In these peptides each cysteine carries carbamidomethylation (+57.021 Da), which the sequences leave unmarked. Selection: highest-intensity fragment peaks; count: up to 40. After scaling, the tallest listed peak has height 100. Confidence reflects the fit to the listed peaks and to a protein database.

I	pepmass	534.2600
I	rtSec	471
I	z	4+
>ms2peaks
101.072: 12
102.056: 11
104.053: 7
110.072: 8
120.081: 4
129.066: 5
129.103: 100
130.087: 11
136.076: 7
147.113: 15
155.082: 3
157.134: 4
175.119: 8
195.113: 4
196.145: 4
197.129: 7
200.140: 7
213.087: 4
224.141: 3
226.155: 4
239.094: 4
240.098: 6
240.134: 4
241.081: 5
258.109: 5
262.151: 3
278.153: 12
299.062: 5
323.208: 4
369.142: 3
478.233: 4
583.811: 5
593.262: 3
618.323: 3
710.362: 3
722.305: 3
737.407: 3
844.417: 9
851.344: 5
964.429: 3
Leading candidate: AKQ(deam)EQEAKQKLEEDAEMK
Chance of being right: 35%
Not ruled out: AKQEQ(deam)EAKQKLEEDAEMK [35%]; AKQEQEAKQKLEEDAEMK via the M+1 peak [15%]
From protein: Lupus La protein (SSB, P05455)
Peak labels for the first candidate: {"147.113": "y1", "278.153": "y2", "478.233": "y4", "593.262": "y5", "722.305": "y6", "851.344": "y7", "964.429": "y8", "710.362": "y12²⁺", "200.140": "b2", "129.103": "y1-H2O", "130.087": "y1-NH3", "101.072": "immonium Q", "102.056": "immonium E", "104.053": "immonium M"}

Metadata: Sample: Homo sapiens. Sample details: material: peripheral blood mononuclear cells; treatment: untreated control; extract: cytoplasmic proteins; method: LC-MS/MS, Q Exactive. Proteolysis: trypsin. Fragmentation | HCD.